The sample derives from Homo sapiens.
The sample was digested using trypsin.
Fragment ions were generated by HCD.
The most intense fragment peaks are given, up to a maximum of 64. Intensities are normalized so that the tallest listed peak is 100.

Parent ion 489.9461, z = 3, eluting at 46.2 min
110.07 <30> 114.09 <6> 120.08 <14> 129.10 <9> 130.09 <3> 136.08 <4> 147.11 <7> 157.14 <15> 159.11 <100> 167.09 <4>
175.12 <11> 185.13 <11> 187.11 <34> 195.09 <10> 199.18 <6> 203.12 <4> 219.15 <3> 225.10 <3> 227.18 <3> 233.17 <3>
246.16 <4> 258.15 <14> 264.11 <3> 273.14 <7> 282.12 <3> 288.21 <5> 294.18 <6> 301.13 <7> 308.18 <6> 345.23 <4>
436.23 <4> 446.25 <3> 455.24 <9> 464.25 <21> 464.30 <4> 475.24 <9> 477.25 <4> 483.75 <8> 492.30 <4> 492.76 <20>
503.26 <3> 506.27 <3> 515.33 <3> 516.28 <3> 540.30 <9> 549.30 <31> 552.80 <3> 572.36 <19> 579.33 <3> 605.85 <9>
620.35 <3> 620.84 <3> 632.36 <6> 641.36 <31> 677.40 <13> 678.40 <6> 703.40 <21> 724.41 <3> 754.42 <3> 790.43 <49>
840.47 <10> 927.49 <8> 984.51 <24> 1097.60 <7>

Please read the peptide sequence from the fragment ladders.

For precursor m/z 489.9461 and charge 3+: neutral mass 1466.816 Da.

y ladder (C-terminus first), start = water + proton (19.018):
y1 175.12: +156.10 = R
y2 246.16: +71.04 = A
y3 345.23: +99.07 = V
y5 515.33: +170.10 = a gap that may be A + V, or G + L/I (this step gives no order)
y6 572.36: +57.03 = G
y7 703.40: +131.04 = M
y8 790.43: +87.03 = S
y9 927.49: +137.06 = H
y10 984.51: +57.02 = G
y11 1097.60: +113.09 = L/I
Gap from the last y ion to MH+: 370.22 = a stretch of undetermined residues

Here is the b series, read from the N-terminus and starting from a proton (1.007):
b2 187.11: +186.10 = a gap that may be S + V (this step gives no order)
b3 258.15: +71.04 = A
b? 678.40: +420.25 = a stretch of undetermined residues

From b 258.15, y 1097.60 and the neutral mass: 113.08 = L/I

Together the steps give [186.10]ALLGHSMG[170.10]VAR, with each open stretch written as its mass. Leu and Ile weigh the same, so both are written L.

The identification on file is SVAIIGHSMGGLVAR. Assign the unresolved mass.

186.10 = SV (calculated 186.100)
170.10 = GL (calculated 170.106)
The whole peptide comes to 1466.803 Da, against 1466.816 measured.

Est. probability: 0.99
Fragment annotation:
Imm-H	110.07
internal-AI-CO	157.14
a_2	159.11
internal-GH-CO	167.09
y_1	175.12
internal-AI	185.13
b_2	187.11
internal-GH	195.09
internal-II-CO	199.18
internal-HS	225.10
internal-II	227.18
y_2	246.16
b_3	258.15
internal-GHS-H2O	264.11
internal-GHS	282.12
internal-IGH	308.18
y_3	345.23
y_9-H2O 2+	455.24
y_9 2+	464.25
b_10 2+	477.25
y_10-H2O 2+	483.75
y_10 2+	492.76
y_5	515.33
y_11-H2O 2+	540.30
y_11 2+	549.30
y_6	572.36
y_12 2+	605.85
y_13-H2O 2+	632.36
y_13 2+	641.36
b_7	678.40
y_7	703.40
y_8	790.43
y_9	927.49
y_10	984.51
y_11	1097.60